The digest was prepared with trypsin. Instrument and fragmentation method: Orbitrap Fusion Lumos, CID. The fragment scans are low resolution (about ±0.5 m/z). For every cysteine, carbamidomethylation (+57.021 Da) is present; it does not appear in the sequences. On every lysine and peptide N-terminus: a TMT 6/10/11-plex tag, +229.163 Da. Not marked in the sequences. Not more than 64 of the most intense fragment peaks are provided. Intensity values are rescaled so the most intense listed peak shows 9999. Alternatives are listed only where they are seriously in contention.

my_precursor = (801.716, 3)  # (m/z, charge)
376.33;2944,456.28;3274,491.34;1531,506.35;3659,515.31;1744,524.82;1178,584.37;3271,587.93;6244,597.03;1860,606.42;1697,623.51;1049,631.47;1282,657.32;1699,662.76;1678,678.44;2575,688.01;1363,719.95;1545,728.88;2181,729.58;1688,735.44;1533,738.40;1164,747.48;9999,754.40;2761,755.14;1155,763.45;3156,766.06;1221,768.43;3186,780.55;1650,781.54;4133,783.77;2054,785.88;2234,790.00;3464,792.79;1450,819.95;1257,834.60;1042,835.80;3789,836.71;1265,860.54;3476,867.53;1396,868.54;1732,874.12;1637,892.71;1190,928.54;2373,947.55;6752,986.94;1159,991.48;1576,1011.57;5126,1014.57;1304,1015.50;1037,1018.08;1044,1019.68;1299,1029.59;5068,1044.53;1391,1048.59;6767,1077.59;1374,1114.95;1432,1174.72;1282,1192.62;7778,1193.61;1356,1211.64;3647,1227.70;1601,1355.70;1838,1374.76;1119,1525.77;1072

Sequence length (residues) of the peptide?
A total of 17 residues.

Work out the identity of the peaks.
456.28 y4; 584.37 y5; 747.48 y6; 860.54 y7; 947.55 y8; 1048.59 y9; 524.82 y9(2+); 1211.64 y10; 606.42 y10(2+); 1374.76 y11; 688.01 y11(2+); 738.40 y12(2+); 506.35 b2; 781.54 b4; 928.54 b5; 1029.59 b6; 1192.62 b7; 1355.70 b8; 678.44 b8(2+); 728.88 b9(2+); 1018.08 b14(2+); 1114.95 b16(2+); 1011.57 b6-H2O; 1174.72 b7-H2O; 719.95 b9-H2O(2+); 1525.77 b10-H2O; 819.95 b11-H2O(2+); 1077.59 b15-H2O(2+); 763.45 b4-H2O or b10-H2O(2+); 1193.61 b7 iso1

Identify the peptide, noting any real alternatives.
YLCDFTYYTSLYQSHGR
How sure: very strong

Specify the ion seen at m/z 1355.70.
m/z: 1355.70 | Ion: b8 | Description: the first 8 residues (YLCDFTYY), charge 1+

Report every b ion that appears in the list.
b2, b4, b5, b6, b7, b8, b9, b14 and b16.

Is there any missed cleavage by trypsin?
None present.